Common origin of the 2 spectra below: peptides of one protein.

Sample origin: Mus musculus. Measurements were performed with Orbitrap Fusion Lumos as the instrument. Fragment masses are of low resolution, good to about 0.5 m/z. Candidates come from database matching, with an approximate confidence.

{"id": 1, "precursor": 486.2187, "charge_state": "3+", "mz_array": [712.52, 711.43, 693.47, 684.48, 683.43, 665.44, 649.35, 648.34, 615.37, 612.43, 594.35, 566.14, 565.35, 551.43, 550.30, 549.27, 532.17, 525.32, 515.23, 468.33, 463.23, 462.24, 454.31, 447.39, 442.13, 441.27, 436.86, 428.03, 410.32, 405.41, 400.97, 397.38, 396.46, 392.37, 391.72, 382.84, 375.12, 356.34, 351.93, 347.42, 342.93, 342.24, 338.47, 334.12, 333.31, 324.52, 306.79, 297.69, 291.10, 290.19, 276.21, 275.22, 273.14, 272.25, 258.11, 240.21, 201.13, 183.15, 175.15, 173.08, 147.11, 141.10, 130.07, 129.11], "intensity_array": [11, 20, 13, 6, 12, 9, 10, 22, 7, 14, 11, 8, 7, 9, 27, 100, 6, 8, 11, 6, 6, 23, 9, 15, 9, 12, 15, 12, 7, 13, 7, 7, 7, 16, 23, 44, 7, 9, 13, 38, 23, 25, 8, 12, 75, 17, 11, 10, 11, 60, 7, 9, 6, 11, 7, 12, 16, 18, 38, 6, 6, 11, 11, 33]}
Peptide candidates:
  EKRES[Phospho]VVSGDDR: 0.99
Peak assignments: 175.15: y1, 240.21: b2-H2O, 258.11: b2, 272.25: b4 2+ or y2-H2O, 275.22: y5 2+, 290.19: y2, 306.79: b5-H3PO4 2+, 356.34: b6-H3PO4 2+, 405.41: b6 2+, 462.24: y4, 463.23: y4 13C, 525.32: b4-H2O, 532.17: y5-NH3, 549.27: y5, 550.30: y5 13C, 612.43: b5-H3PO4, 615.37: y11-H3PO4 2+, 648.34: y6, 649.35: y6 13C, 711.43: b6-H3PO4, 712.52: b6-H3PO4 13C

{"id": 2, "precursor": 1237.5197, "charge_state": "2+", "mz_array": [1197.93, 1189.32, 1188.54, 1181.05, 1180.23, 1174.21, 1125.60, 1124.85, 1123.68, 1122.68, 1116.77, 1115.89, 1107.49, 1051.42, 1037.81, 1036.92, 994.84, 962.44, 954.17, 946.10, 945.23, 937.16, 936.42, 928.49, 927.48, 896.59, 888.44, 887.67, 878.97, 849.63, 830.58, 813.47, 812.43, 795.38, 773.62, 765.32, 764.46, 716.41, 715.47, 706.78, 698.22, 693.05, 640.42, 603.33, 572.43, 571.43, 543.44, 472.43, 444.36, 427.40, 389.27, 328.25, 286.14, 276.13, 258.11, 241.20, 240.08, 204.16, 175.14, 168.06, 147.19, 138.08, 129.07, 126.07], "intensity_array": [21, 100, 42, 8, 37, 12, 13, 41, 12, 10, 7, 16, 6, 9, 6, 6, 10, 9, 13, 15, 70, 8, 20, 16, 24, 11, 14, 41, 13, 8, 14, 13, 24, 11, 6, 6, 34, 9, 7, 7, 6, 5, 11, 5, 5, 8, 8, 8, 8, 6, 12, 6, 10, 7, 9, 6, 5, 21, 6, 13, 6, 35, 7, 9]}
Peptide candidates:
  RESVVS[Phospho]GDDRAEEDMDDVLEK: 0.90
  RES[Phospho]VVSGDDRAEEDMDDVLEK: 0.05
Localization is not certain.
Peak assignments (top candidate): 147.19: y1, 258.11: a2 or y2-H2O, 276.13: y2, 286.14: b2, 389.27: y3, 444.36: a4, 472.43: b4, 543.44: a5, 571.43: b5, 603.33: y5, 640.42: b6-H3PO4, 706.78: b13-H3PO4 2+, 764.46: b14-H3PO4 2+, 795.38: b7, 812.43: b8-H3PO4, 813.47: b8-H3PO4 13C, 849.63: y7, 878.97: b15 2+, 887.67: b16-H3PO4 2+, 927.48: b9-H3PO4, 928.49: b9-H3PO4 13C, 936.42: b16 2+, 945.23: b17-H3PO4 2+, 1051.42: y18 2+ or b19-H3PO4 2+, 1188.54: precursor-H3PO4 2+

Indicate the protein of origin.
Microtubule-associated protein 1B (Map1b, P14873).